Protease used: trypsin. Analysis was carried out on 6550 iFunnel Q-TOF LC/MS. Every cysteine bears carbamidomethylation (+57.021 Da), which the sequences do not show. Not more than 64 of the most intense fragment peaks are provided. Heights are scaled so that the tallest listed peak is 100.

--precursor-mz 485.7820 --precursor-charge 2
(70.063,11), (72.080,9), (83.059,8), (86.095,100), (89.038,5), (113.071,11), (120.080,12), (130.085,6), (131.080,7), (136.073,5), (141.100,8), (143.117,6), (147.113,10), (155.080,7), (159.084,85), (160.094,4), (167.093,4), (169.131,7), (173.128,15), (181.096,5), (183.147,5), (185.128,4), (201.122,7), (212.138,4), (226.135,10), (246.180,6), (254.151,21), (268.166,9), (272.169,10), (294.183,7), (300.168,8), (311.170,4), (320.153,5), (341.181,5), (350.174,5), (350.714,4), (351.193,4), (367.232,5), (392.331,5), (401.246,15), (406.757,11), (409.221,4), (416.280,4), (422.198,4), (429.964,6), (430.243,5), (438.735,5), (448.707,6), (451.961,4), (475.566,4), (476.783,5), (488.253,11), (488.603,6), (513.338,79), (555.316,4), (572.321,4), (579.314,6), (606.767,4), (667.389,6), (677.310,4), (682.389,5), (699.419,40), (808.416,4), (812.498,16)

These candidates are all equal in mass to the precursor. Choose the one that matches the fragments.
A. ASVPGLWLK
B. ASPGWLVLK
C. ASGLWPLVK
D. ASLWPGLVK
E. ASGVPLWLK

Best fit: D
The number of matched b and y ions is 3 for A, 3 for B, 4 for C, 7 for D and 3 for E.

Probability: 90%
Fragment assignments: Imm-P = 70.063, Imm-V = 72.080, Imm-L/I = 86.095, y1-NH3 = 130.085, a2 = 131.080, y1 = 147.113, internal-PG = 155.080, internal-SL-CO = 173.128, internal-SL = 201.122, y2 = 246.180, b3-H2O = 254.151, internal-PGL = 268.166, internal-LW = 300.168, internal-PGLV = 367.232, y7^2 = 406.757, y4 = 416.280, p-H2O^2 = 476.783, y5 = 513.338, y6-NH3 = 682.389, y6 = 699.419, y7 = 812.498